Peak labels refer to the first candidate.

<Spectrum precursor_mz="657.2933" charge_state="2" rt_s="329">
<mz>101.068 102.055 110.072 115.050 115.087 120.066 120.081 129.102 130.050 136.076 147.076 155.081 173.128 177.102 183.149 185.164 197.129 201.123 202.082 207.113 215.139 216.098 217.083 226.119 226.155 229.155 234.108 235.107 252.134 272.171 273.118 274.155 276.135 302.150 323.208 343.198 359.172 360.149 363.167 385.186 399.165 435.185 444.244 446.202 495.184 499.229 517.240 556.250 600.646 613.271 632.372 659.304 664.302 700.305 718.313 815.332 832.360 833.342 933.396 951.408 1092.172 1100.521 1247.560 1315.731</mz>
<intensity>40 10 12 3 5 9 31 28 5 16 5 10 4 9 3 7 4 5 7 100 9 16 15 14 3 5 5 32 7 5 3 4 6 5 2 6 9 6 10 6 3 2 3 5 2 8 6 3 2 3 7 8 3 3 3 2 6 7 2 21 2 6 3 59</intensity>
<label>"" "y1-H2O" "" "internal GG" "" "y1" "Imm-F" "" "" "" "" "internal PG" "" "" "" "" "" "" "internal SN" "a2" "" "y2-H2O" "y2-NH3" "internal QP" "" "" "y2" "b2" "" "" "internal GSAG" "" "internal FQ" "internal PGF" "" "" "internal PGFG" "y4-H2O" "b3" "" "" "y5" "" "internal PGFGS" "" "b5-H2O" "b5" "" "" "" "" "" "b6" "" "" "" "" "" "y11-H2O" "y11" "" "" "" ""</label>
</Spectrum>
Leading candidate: SFQPGFGSAGGSNT
Conf.: near certain, 99%
PTMs: none
Theoretical neutral mass: 1312.5684 Da
Bond coverage: 7 of 13
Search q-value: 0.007
From protein: Keratin, type II cytoskeletal 8 (Krt8, P11679)
Organism: Mus musculus
Precursor neutral mass: 1312.572 Da

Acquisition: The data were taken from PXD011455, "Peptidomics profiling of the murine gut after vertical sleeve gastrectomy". Source species: Mus musculus. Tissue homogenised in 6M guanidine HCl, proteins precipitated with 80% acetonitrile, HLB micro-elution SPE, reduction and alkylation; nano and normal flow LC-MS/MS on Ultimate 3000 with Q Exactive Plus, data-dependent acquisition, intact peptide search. Experimental condition: extract: 80% acetonitrile supernatant, HLB solid phase extraction, reduced and alkylated peptides. Enzyme field: none; sample not digested.